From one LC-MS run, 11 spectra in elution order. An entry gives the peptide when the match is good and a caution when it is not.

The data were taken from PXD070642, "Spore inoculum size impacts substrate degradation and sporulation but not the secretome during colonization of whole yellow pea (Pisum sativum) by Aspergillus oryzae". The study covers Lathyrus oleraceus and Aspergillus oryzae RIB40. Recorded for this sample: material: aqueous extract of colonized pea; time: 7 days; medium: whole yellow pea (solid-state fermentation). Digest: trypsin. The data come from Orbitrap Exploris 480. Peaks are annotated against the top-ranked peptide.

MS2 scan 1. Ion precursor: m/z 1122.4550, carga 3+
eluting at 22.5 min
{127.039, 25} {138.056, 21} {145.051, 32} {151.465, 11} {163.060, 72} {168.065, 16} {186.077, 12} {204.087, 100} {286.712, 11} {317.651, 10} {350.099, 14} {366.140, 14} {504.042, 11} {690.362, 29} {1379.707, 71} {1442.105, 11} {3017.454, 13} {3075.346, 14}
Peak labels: no ion series assigned
Rank 1: no peptide assigned
Precursor neutral mass: 3364.343 Da

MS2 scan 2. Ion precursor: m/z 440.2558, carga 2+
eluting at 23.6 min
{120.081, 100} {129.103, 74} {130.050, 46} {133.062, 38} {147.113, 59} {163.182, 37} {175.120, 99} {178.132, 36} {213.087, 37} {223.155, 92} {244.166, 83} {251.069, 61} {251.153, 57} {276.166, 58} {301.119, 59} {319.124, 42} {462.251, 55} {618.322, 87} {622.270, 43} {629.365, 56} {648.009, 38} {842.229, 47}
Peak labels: no ion series assigned
Rank 1: no confident match
Precursor neutral mass: 878.497 Da

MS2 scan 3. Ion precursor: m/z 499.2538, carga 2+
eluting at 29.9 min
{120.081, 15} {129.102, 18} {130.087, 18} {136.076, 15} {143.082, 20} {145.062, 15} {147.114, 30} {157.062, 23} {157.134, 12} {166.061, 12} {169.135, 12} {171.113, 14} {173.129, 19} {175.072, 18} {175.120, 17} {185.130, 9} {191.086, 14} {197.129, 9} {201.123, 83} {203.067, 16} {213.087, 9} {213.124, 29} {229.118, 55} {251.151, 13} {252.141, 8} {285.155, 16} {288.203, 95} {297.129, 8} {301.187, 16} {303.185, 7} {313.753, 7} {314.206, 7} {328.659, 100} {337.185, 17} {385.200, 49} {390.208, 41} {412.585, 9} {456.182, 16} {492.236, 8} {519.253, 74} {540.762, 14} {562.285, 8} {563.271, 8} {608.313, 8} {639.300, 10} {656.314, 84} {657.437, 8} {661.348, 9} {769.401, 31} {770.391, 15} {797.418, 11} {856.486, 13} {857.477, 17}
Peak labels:
  145.062 internal SG
  175.120 y1
  201.123 a2
  229.118 b2
  251.151 internal LH
  314.206 a3
  328.659 y6(2+)
  385.200 y7(2+)
  390.208 y4
  519.253 y5
  608.313 b5
  656.314 y6
  769.401 y7
Rank 1: DILHEASGR
Confidence in the match: moderate
Precursor neutral mass: 996.493 Da

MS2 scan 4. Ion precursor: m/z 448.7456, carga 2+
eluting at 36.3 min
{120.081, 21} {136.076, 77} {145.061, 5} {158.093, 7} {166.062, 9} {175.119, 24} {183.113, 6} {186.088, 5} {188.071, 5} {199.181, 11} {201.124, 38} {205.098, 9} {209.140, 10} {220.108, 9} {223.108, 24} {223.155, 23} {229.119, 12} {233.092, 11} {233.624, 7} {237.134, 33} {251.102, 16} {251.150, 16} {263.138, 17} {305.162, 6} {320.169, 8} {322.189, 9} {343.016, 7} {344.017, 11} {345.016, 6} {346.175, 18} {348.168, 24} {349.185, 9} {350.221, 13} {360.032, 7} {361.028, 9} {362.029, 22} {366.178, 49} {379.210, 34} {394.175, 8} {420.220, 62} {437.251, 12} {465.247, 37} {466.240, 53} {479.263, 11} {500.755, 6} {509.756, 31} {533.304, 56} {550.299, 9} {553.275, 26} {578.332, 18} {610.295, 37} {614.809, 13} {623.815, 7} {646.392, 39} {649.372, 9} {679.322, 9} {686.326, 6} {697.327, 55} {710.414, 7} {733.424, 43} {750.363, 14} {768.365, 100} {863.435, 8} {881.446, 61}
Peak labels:
  136.076 imm Y
  158.093 y1-NH3
  175.119 y1
  223.108 a2
  233.092 b2-H2O
  251.102 b2
  346.175 b3-H2O
  349.185 y3
  420.220 y4
  533.304 y5
  646.392 y6
  733.424 y7
Rank 1: YSLIASSR
Confidence in the match: strong
PTMs: none | Precursor neutral mass: 895.477 Da
Likely interfering peptide: VEVHIASGSSGFR [z=3] - b2 229.119, y2 322.189, y3 379.210, b4 465.247, y4 466.240, y5 553.275, b5 578.332, y6 610.295, b6 649.372, y7 697.327, y8 768.365, y9 881.446

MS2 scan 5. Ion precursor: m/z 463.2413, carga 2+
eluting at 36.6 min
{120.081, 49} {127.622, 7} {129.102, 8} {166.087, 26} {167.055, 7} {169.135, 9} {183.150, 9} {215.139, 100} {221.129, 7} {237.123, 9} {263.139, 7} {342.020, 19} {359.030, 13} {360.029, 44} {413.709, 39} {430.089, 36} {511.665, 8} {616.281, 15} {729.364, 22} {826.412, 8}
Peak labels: no ion series assigned
Rank 1: unassigned
Precursor neutral mass: 924.468 Da

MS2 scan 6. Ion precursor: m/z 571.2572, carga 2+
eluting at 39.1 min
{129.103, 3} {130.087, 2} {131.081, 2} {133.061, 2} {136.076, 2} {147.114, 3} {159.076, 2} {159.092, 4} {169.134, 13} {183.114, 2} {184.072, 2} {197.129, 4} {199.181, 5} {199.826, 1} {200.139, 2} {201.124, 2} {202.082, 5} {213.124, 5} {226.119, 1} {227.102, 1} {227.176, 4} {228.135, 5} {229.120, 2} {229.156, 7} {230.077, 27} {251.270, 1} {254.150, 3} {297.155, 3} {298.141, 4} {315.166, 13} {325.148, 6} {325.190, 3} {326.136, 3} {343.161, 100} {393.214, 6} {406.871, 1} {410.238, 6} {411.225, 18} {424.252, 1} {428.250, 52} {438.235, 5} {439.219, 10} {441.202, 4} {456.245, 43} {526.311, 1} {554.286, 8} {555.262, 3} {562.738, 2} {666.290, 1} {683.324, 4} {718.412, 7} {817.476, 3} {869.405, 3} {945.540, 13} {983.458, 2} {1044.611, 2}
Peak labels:
  129.103 y1-H2O
  130.087 y1-NH3
  131.081 a2
  147.114 y1
  159.076 b2
  159.092 imm W
  555.262 y4
  666.290 y5-NH3
  683.324 y5
  869.405 y6
  983.458 y7
Rank 1: ASNWQNM(+15.99)FK
Confidence in the match: strong
PTMs: oxidation on M7 | Precursor neutral mass: 1140.500 Da

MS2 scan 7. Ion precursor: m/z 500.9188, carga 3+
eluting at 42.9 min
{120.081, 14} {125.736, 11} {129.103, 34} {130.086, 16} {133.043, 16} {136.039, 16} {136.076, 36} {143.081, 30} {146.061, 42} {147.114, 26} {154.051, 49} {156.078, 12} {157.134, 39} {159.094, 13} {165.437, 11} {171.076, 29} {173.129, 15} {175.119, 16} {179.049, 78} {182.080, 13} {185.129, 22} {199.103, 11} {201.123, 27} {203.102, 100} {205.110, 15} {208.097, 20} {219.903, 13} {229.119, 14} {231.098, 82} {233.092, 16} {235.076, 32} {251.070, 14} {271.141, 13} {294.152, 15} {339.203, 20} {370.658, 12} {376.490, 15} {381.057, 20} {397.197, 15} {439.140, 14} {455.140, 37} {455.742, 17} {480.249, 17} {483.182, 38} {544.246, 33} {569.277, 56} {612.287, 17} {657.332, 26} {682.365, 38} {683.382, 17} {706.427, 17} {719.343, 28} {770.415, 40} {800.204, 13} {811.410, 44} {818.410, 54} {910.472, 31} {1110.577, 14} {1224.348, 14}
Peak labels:
  171.076 b2-CH4SO
  175.119 y1
  235.076 b2
  397.197 y7-H2O(2+)
  455.742 y8(2+)
  569.277 y5
  682.365 y6
  811.410 y7
  910.472 y8
  1110.577 y10
Rank 1: SM(+15.99)GVSIVELGHAER
Confidence in the match: strong
PTMs: oxidation on M2 | Precursor neutral mass: 1499.735 Da

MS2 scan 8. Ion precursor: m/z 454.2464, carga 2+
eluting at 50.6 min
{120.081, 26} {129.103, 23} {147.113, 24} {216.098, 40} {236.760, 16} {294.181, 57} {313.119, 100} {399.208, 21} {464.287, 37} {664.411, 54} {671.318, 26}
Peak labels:
  120.081 imm F
  129.103 y1-H2O
  147.113 y1
  216.098 a2
  294.181 y2
  313.119 b3-H2O
  464.287 y4
  664.411 y6
Rank 1: NESLGLFK
Confidence in the match: strong
PTMs: none | Precursor neutral mass: 906.478 Da

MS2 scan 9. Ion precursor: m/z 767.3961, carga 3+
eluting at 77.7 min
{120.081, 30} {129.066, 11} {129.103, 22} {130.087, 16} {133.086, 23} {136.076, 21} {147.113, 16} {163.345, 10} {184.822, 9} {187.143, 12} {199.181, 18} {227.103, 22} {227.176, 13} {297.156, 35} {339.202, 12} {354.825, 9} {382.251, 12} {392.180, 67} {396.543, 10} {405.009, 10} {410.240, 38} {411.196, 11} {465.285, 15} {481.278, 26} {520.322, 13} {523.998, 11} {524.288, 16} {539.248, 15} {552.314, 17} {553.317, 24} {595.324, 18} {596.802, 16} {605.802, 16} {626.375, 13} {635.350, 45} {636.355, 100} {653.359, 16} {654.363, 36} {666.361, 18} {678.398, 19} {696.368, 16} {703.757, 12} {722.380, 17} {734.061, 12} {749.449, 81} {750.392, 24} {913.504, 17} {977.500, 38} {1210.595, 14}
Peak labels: no ion series assigned
Rank 1: none found
Precursor neutral mass: 2299.166 Da

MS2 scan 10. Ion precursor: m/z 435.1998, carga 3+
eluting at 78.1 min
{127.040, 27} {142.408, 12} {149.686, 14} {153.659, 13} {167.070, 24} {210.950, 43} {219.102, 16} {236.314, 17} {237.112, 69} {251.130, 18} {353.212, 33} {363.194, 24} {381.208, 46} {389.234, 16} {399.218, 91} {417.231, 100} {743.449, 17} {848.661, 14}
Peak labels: no ion series assigned
Rank 1: no confident match
Precursor neutral mass: 1302.578 Da

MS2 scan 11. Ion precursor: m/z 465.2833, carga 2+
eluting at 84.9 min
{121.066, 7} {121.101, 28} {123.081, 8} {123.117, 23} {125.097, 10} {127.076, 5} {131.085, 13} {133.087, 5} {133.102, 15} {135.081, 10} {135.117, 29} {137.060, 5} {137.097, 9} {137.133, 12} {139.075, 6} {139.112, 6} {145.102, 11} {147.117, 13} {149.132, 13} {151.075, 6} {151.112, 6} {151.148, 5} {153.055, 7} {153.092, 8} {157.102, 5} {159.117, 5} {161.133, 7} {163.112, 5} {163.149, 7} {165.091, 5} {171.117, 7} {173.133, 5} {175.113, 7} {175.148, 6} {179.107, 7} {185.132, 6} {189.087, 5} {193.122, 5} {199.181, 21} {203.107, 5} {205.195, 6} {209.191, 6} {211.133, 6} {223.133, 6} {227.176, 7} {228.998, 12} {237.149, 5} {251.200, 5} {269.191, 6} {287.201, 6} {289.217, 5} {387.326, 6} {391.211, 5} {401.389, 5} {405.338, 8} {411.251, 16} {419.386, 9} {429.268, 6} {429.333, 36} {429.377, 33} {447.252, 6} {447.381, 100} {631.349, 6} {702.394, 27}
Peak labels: no ion series assigned
Rank 1: unidentified
Precursor neutral mass: 928.552 Da